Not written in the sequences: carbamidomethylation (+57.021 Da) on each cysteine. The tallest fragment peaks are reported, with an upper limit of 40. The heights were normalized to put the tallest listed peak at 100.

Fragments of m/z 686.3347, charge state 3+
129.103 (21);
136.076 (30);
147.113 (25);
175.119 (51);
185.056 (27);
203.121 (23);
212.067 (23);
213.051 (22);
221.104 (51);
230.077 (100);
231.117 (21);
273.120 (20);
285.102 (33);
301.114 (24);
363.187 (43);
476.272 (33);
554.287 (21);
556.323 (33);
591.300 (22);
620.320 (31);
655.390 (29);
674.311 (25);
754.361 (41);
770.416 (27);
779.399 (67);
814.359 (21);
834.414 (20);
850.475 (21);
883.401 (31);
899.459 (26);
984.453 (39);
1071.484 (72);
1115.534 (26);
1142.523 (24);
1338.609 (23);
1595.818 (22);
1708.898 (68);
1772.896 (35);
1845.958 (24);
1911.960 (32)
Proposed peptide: M[Oxidation]HLRPQVSEEDVNM[Oxidation]AIR
Certainty: 0.90
Mass error: -0.4 ppm | Share of listed intensity explained: 44% | Bonds covered: 7 of 16 | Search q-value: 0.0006 | Source protein: DNA replication licensing factor MCM2 (LOC118277869, A0A2H1WC07) | Location: 750-766 | Protein's organism: Spodoptera frugiperda | Observed mass: 2055.982 Da
Assigned peaks: [(175.12, "y1+"), (221.10, "b2-CH4SO+"), (285.10, "b2+"), (554.29, "b4+"), (556.32, "y5-CH4SO+"), (620.32, "y5+"), (655.39, "y6-CH4SO+"), (770.42, "y7-CH4SO+"), (779.40, "b6+"), (834.41, "y7+"), (899.46, "y8-CH4SO+"), (1115.53, "y10-CH4SO+"), (1338.61, "b11+"), (1595.82, "y14-CH4SO+"), (1708.90, "y15-CH4SO+"), (1772.90, "y15+"), (1845.96, "y16-CH4SO+")]

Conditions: Organisms in this study: Spodoptera frugiperda and Trichoplusia ni. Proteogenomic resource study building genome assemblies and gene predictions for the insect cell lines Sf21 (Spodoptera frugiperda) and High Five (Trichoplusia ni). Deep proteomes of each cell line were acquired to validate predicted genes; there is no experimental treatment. Sample conditions: strain: Sf21; material: cells; extract: tryptic peptides, high pH reversed-phase prefractionated; method: MaxQuant Andromeda peak list, HCD FTMS. Proteolysis was carried out with trypsin. Charge deconvolution was applied to those fragments whose charge was readable.